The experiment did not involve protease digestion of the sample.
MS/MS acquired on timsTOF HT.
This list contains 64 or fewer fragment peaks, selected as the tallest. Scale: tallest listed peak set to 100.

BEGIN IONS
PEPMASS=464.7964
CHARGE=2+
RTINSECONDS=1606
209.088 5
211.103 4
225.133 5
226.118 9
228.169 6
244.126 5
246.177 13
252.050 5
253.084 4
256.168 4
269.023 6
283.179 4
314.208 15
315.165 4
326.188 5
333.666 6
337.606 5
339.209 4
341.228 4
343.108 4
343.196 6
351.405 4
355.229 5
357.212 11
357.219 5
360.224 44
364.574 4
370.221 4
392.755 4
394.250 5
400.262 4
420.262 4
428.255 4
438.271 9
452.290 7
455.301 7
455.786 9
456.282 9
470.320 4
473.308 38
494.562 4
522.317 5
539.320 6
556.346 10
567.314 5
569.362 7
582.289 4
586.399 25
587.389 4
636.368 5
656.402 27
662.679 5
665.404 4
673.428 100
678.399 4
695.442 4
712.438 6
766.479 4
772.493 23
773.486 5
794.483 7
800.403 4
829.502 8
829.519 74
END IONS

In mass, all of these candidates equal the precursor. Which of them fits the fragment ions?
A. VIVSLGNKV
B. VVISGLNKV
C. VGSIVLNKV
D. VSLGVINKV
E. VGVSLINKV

Answer: E

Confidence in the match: firm
Peak identities:
mz,ion
228.169,a3
246.177,y2
256.168,b3
314.208,int. SLI
343.196,b4
357.212,int. GVSL
360.224,y3
438.271,b5-H2O
455.301,y4-H2O
455.786,precursor-H2O^2
456.282,b5
473.308,y4
569.362,b6
586.399,y5
656.402,y6-NH3
665.404,b7-H2O
673.428,y6
772.493,y7
794.483,b8-NH3
829.519,y8